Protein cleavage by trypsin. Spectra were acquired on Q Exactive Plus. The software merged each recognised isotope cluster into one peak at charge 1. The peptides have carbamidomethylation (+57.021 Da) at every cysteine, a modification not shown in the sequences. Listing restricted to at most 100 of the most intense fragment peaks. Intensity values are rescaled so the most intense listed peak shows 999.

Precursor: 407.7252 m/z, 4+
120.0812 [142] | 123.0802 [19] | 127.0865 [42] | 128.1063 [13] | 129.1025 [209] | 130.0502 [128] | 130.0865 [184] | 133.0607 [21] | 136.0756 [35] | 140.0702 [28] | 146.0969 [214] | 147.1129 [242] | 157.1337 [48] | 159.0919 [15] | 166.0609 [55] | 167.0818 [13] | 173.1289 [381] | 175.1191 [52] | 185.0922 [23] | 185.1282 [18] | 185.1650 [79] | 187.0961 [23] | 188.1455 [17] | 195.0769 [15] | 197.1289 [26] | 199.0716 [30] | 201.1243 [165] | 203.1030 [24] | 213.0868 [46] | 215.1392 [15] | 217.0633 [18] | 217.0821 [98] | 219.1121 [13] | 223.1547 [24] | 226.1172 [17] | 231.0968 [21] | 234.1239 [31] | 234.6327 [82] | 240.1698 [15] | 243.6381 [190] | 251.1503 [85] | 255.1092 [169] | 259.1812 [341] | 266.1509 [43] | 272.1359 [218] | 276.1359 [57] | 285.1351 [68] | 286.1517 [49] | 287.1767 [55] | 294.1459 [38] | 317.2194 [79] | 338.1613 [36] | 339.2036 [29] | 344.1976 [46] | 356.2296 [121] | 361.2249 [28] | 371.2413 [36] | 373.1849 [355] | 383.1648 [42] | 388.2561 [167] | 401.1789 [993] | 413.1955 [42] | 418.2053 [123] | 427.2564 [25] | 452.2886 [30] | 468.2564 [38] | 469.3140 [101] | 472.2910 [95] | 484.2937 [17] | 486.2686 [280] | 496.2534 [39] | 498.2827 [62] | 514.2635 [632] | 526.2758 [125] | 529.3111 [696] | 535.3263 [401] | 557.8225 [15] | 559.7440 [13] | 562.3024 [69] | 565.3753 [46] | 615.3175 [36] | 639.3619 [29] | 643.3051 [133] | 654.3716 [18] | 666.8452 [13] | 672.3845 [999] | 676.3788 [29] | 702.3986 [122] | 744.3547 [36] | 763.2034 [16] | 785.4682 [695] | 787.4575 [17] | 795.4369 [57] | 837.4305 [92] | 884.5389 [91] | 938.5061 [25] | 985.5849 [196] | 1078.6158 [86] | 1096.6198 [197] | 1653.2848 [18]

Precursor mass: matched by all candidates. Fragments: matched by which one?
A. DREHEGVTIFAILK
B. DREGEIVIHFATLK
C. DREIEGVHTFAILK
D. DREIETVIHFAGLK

(D)
b and y ions with a match: 3 for A, 3 for B, 7 for C and 14 for D.

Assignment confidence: firm, 99%
Peak annotations:
672.3845,y6
401.1789,b3
785.4682,y7
514.2635,b4
535.3263,y5
173.1289,TV-CO internal
373.1849,a3
486.2686,a4
147.1129,y1
272.1359,b2
129.1025,y1-H2O
1096.6198,y10-H2O
985.5849,y9
130.0865,y1-NH3
255.1092,b2-NH3
388.2561,y4
201.1243,TV internal
120.0812,immonium F
643.3051,b5
884.5389,y8
251.1503,IH internal
317.2194,y3
285.1351,HF internal
276.1359,FAG internal
286.1517,RE internal
213.0868,ET-H2O internal
383.1648,b3-H2O
413.1955,HFAG internal
496.2534,b4-H2O
744.3547,b6
203.1030,ET-CO internal
223.1547,IH-CO internal
231.0968,ET internal
484.2937,y9-H2O++
557.8225,y10++
219.1121,FA internal